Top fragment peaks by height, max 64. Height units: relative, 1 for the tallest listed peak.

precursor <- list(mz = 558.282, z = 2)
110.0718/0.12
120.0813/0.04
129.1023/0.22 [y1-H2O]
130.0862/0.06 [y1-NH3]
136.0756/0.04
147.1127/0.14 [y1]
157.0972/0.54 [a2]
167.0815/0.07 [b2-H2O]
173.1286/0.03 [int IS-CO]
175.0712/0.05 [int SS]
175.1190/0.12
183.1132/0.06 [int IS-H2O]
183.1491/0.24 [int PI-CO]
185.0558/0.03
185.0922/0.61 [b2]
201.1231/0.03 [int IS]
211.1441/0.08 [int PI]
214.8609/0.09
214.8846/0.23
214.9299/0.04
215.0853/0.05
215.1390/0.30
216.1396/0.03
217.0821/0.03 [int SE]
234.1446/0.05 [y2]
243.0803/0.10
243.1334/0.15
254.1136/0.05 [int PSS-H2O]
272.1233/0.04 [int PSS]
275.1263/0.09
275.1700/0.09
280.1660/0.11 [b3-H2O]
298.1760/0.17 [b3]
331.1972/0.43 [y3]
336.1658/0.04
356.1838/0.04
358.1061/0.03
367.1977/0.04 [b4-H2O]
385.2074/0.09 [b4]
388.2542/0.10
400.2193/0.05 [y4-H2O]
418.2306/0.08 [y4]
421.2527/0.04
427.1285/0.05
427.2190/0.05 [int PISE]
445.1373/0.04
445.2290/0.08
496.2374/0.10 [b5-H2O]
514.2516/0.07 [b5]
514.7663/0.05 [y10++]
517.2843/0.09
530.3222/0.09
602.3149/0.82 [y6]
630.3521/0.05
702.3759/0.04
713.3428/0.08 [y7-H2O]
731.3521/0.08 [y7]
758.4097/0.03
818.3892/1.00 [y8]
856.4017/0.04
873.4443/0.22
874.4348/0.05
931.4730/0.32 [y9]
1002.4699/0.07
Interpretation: SPISEPSSPSK [0.99]
PTMs: none | Share of listed intensity explained: 69% | Cleavages seen: 9 of 10 | Stretches of unproven order: P6-S7

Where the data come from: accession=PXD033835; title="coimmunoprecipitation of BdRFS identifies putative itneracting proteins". The sample comes from Brachypodium distachyon. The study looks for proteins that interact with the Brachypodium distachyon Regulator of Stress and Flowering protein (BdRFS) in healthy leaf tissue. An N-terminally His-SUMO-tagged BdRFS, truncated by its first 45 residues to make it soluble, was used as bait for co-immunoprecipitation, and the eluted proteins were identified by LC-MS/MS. Recorded for this sample: material: leaf; health: healthy; extract: co-immunoprecipitation eluate, in-gel trypsin digest. The protease used was trypsin. Spectra were acquired on Q Exactive HF. These are deconvoluted peaks, so an ion of higher charge, the precursor included, can appear at its 1+ m/z.